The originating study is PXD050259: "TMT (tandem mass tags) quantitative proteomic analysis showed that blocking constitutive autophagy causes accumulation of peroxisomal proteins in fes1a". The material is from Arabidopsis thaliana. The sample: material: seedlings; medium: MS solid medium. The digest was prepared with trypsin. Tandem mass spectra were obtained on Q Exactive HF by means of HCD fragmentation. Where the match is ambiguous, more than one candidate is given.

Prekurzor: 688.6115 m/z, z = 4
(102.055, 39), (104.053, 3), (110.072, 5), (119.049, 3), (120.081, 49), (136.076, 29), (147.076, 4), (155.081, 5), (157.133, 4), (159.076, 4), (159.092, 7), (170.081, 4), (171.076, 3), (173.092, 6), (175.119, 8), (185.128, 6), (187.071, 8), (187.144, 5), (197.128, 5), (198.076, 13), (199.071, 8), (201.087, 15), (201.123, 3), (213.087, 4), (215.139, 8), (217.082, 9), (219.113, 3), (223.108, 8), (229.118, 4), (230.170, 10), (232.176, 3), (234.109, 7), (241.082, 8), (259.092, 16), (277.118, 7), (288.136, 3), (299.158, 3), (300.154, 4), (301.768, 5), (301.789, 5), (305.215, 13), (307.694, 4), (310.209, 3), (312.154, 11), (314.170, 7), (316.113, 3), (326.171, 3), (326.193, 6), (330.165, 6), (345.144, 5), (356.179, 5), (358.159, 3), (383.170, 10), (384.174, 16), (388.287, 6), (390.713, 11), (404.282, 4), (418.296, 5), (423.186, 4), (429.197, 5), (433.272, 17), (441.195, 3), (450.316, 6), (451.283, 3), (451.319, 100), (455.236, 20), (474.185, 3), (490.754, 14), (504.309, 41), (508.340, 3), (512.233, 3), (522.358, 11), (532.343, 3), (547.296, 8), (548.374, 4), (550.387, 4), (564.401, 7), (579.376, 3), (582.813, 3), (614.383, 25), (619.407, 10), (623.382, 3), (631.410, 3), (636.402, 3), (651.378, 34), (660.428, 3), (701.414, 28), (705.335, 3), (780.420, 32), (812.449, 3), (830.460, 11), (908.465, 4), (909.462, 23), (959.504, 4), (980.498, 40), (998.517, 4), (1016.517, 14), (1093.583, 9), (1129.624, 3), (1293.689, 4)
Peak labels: 451.32: y1 +K[TMTpro], 614.38: y2 +Y, 307.69: y2 2+, 701.41: y3 +S, 830.46: y4 +E, 959.50: y5 +E, 1016.52: y6 +G, 433.27: b1 +[TMTpro]-Q, 504.31: b2 +A, 651.38: b3 +F, 780.42: b4 +E, 909.46: b5 +E, 980.50: b6 +A, 1093.58: b7 +I, 812.45: y4-H2O, 998.52: y6-H2O, 623.38: a3, 157.13: int(AI-CO), 159.08: int(GE-CO), 173.09: int(EA-CO), 185.13: int(AI), 187.07: int(GE), 187.14: int(TL-CO), 197.13: int(TL-H2O), 199.07: int(DT-H2O), 201.09: int(EA), 201.12: int(LD-CO), 215.14: int(TL), 217.08: int(DT), 219.11: int(AF), 229.12: int(LD), 241.08: int(EE-H2O), 259.09: int(EE), 277.12: int(FE), 300.15: int(LGE), 312.15: int(LDT-H2O), 314.17: int(EAI), 316.11: int(GEE), 330.17: int(LDT), 358.16: int(ELD), 429.20: int(AELD), 102.06: E immonium, 120.08: F immonium, 136.08: Y immonium, 305.22: whole tag
Best match: [TMTpro]-QAFEEAIAELDTLGEESYK[TMTpro]
Match confidence: secure, 99%
Elemental formula: C110[13C]14H193N23[15N]4O42 | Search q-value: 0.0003 | Neutral mass: 2750.417 Da